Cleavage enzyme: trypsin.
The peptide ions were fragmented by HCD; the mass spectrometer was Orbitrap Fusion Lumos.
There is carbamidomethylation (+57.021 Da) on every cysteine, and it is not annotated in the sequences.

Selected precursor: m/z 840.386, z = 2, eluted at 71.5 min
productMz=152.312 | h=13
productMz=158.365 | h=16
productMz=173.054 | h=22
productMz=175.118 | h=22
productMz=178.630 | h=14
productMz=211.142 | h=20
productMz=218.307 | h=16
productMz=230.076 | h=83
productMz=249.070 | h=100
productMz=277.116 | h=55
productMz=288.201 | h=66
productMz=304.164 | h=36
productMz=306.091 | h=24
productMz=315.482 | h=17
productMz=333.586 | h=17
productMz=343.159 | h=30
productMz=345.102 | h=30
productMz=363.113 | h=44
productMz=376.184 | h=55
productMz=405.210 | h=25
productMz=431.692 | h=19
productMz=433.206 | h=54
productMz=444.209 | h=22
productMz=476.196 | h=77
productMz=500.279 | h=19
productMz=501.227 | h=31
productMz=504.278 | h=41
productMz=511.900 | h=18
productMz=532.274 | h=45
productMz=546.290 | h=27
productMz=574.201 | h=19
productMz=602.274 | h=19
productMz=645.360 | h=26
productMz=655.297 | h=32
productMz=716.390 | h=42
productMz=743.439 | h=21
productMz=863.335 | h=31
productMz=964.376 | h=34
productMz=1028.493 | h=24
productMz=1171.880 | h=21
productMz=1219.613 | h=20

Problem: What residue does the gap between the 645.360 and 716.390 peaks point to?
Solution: Peak-to-peak difference 71.030; matches alanine (A), residue mass 71.037.

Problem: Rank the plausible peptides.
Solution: GVFEVLATGGDSALGGDD (99%)

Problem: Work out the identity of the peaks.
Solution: 173.054 is GD internal, 230.076 is GGD internal, 249.070 is y2, 277.116 is FE internal, 304.164 is b3, 306.091 is y3, 343.159 is LGGD internal, 345.102 is y4-H2O, 363.113 is y4, 376.184 is VFE internal, 405.210 is a4, 433.206 is b4, 476.196 is y5, 504.278 is a5, 532.274 is b5, 645.360 is b6, 716.390 is b7, 863.335 is y10, 964.376 is y11, 1028.493 is b11-H2O

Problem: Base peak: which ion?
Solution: The ion y2 accounts for m/z 249.070: the last 2 residues (DD), charge 1+.

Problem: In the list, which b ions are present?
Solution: b3, b4, b5, b6 and b7.

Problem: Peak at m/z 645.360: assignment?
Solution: m/z 645.360 is due to b6, that is, the first 6 residues (GVFEVL), charge 1+.

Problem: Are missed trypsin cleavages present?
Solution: No missed sites.